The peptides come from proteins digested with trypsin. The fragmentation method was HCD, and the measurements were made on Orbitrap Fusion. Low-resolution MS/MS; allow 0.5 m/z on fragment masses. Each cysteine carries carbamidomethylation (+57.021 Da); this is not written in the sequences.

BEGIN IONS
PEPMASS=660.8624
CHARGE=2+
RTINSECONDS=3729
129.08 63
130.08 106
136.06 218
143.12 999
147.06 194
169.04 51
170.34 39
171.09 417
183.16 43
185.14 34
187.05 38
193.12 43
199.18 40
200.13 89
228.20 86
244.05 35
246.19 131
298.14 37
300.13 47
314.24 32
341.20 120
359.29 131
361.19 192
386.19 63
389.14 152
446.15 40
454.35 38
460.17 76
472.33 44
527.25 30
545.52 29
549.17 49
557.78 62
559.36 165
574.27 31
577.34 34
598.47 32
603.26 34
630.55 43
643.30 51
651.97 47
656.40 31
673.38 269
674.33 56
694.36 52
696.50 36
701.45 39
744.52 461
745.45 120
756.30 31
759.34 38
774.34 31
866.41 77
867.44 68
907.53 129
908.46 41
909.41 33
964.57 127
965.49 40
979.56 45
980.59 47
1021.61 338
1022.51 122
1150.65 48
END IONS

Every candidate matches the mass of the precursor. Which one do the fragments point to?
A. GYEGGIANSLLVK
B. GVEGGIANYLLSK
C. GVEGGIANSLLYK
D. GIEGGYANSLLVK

Answer: D
The matched b and y ions number 8 for A, 2 for B, 1 for C and 15 for D.

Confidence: high
Fragment annotation: 143.12 a2, 744.52 y7, 171.09 b2, 1021.61 y10, 673.38 y6, 136.06 imm. Y, 147.06 y1, 559.36 y5, 246.19 y2, 359.29 y3, 907.53 y8, 964.57 y9, 1022.51 y10 isotope, 745.45 y7 isotope, 341.20 y3-H2O, 130.08 y1-NH3, 228.20 y2-H2O, 129.08 y1-H2O, 386.19 a5, 674.33 y6 isotope, 1150.65 y11, 651.97 p-H2O 2+, 300.13 b3, 472.33 y4, 908.46 y8 isotope, 965.49 y9 isotope, 577.34 b6, 656.40 y6-NH3